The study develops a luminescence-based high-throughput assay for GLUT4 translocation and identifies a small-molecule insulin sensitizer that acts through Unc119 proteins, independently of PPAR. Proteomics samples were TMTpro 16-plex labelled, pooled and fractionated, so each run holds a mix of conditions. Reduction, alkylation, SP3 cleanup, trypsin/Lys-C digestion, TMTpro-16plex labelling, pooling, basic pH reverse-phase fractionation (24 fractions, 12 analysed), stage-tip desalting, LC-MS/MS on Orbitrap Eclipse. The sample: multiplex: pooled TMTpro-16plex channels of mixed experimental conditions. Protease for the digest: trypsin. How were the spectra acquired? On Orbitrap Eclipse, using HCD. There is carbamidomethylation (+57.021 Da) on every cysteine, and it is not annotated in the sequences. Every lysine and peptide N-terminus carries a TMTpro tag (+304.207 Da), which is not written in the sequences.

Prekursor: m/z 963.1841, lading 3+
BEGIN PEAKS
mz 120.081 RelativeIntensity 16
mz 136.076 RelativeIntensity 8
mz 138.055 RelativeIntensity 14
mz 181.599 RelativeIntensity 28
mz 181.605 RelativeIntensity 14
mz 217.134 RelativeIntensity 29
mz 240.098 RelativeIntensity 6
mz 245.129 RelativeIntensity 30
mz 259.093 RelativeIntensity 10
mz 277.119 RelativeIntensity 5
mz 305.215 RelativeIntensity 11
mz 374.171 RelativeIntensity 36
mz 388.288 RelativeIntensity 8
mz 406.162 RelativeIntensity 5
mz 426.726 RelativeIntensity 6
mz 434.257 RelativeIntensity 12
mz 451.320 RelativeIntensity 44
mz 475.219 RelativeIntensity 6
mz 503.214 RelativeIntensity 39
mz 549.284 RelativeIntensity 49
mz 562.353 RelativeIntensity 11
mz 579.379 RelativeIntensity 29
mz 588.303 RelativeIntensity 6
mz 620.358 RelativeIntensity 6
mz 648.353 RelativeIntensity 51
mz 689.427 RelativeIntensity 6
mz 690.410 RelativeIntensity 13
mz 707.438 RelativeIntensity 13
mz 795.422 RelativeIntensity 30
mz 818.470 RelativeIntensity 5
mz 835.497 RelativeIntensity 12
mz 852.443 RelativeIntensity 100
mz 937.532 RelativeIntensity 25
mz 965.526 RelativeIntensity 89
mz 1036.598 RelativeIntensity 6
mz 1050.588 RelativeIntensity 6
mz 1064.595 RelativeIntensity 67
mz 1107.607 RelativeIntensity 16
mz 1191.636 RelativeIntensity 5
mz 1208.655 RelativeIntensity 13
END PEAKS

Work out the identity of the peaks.
120.081: imm F | 217.134: internal PF-CO | 245.129: internal PF | 259.093: internal EE | 277.119: internal FE | 305.215: intact tag | 374.171: internal PFE | 406.162: internal FEE | 434.257: b1 | 451.320: y1 | 503.214: internal PFEE | 549.284: b2 | 562.353: y2-NH3 | 579.379: y2 | 620.358: a3 | 648.353: b3 | 689.427: y3-H2O | 690.410: y3-NH3 | 707.438: y3 | 795.422: b4 | 818.470: y4-NH3 | 835.497: y4 | 852.443: b5 | 937.532: a6 | 965.526: b6 | 1036.598: a7 | 1050.588: y6 | 1064.595: b7 | 1107.607: y7 | 1191.636: y8-NH3 | 1208.655: y8

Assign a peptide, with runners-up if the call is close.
{"EDVFGLVPFEEITGSQQQQK": 0.99}

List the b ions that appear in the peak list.
b1, b2, b3, b4, b5, b6 and b7.

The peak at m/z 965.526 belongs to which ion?
The signal at m/z 965.526 corresponds to b6, namely the first 6 residues (EDVFGL), charge 1+.